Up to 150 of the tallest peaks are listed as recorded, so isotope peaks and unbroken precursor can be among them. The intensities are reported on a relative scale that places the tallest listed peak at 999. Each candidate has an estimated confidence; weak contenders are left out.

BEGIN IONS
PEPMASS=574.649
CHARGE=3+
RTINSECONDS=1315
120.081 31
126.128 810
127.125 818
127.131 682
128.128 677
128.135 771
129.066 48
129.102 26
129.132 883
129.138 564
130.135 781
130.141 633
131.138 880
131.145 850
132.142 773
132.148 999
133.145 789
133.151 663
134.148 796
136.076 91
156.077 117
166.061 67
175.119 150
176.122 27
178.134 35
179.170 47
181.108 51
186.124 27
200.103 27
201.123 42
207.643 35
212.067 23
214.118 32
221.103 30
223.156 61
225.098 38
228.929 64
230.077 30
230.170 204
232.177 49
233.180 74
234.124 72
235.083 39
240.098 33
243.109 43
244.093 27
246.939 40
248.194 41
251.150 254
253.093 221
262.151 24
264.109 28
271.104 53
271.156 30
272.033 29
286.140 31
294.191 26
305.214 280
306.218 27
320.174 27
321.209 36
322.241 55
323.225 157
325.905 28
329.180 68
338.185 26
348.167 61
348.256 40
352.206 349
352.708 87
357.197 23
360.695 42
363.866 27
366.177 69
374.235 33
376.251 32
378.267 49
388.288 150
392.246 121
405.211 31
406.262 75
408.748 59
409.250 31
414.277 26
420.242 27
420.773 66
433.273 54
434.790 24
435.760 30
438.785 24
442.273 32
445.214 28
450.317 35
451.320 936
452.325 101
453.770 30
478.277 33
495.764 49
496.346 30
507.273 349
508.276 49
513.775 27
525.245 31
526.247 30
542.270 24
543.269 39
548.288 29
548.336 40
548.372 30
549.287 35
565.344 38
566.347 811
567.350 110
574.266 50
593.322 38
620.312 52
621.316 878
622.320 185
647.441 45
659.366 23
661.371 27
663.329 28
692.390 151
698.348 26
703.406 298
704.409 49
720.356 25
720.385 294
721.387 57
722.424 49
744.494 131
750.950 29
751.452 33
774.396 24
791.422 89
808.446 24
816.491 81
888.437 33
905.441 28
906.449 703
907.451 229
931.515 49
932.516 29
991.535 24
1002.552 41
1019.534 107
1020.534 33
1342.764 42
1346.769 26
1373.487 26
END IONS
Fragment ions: y1+ +R (175.119) | y2+ +S (262.151) | y6+ (703.406) | y6++ (352.206) | y7+ +I (816.491) | y7++ (408.748) | y8+ +D (931.515) | b3+ +[TMTpro]-VGS (548.336) | b6+ +DAG (791.422) | b7+ +D (906.449) | b8+ +I (1019.534) | b7-H2O+ (888.437) | a8+ (991.535) | whole tag (305.214) | reporter ion (126.128) | reporter ion (127.125) | reporter ion (127.131) | reporter ion (128.128) | reporter ion (128.135) | reporter ion (129.132) | reporter ion (129.138) | reporter ion (130.135) | reporter ion (130.141) | reporter ion (131.138) | reporter ion (131.145) | reporter ion (132.142) | reporter ion (132.148) | reporter ion (133.145) | reporter ion (133.151) | reporter ion (134.148) | y1+ isotope (176.122) | whole tag isotope (306.218) | y6++ isotope (352.708) | y7++ isotope (409.250) | y6+ isotope (704.409) | b7+ isotope (907.451) | y8+ isotope (932.516) | b8+ isotope (1020.534)
What it could be:
- [TMTpro]-VGSDAGDISQLLSR (prob. 50%)
- [TMTpro]-VGSDGADISQLLSR (prob. 40%)

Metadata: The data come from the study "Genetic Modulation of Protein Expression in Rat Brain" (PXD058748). The sample derives from Rattus norvegicus. Recorded for this sample: material: whole brain. Peptides were produced with trypsin as the protease. Tandem mass spectra were obtained on Orbitrap Fusion by means of HCD fragmentation.